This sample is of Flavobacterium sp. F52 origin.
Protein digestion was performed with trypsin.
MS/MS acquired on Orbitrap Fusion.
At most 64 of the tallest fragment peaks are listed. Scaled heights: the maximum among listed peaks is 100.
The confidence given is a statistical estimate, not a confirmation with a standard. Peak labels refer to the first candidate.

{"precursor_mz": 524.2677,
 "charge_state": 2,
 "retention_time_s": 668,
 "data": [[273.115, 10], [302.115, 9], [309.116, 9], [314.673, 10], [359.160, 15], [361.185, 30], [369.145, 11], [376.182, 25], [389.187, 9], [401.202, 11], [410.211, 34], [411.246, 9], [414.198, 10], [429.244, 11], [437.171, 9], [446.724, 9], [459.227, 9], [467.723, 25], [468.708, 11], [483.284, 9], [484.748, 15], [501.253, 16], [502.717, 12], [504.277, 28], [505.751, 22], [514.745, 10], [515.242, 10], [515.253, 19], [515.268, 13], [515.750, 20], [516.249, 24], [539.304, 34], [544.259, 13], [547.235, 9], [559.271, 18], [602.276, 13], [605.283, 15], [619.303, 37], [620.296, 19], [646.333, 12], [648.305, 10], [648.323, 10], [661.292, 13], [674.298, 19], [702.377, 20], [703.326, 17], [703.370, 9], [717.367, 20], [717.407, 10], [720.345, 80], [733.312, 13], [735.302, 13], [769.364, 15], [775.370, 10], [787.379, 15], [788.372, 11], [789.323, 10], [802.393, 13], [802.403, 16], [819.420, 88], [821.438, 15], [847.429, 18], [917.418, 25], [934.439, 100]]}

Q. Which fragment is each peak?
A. 376.18 is y3 +DNK | 504.28 is y4 +K | 619.30 is y5 +D | 720.35 is y6 +T | 819.42 is y7 +V | 410.21 is y7++ | 934.44 is y8 +D | 467.72 is y8++ | 544.26 is b5 | 787.38 is b7 +KD | 359.16 is y3-NH3 | 602.28 is y5-NH3 | 703.33 is y6-NH3 | 802.39 is y7-NH3 | 401.20 is y7-H2O++ | 917.42 is y8-NH3 | 769.36 is b7-H2O | 515.27 is prec-H2O++ | 515.75 is prec-NH3++ | 516.25 is prec-NH3++ isotope

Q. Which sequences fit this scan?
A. LDVTDKDNK
How sure: 99%

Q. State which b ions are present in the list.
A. b5 and b7.

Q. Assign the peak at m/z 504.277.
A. Peak m/z 504.277 -> y4: the last 4 residues (KDNK), charge 1+.